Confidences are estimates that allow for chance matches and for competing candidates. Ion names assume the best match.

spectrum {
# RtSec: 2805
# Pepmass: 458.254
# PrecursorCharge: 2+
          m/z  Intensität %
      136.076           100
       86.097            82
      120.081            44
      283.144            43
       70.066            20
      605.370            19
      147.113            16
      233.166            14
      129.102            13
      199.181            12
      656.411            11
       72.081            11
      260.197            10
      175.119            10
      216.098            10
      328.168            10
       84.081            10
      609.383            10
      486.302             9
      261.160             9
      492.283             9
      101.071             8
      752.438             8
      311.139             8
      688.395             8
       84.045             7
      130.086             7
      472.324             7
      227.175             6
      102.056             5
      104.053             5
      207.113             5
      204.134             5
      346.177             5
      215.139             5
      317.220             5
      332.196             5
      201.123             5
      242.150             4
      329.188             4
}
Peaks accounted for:
- y1 +K, 147.11
- y2 +I, 260.20
- y4 +TM, 492.28
- y5 +L, 605.37
- y6 +F, 752.44
- b2 +YF, 311.14
- y1-18, 129.10
- y1-17, 130.09
- a2, 283.14
- internal LT, 215.14
- internal FL-28, 233.17
- internal FL, 261.16
- internal LTM-18, 328.17
- internal LTM, 346.18
- imm. K-17, 84.08
- imm. L/I, 86.10
- imm. M, 104.05
- imm. F, 120.08
- imm. Y, 136.08
Shortlist:
1) YFLTMIK: 0.99
PTMs: none
Chemical formula: C45H70N8O10S
Monoisotopic mass: 914.4936 Da
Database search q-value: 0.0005
From protein: Immunoglobulin-binding protein 1 (PSYICH_LOCUS6119, A0A9P0CRM7)
Precursor neutral mass: 914.493 Da
Order not shown by the fragments: T4-M5

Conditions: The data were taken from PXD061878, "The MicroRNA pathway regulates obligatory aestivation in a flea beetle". Sample from Psylliodes chrysocephalus. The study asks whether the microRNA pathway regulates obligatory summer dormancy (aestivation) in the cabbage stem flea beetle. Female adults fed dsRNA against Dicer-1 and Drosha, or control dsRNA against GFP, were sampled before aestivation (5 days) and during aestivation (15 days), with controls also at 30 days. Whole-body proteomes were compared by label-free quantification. Recorded for this sample: material: whole body, adult females (pool of 4). Digested with trypsin. Acquisition: HCD on Q Exactive.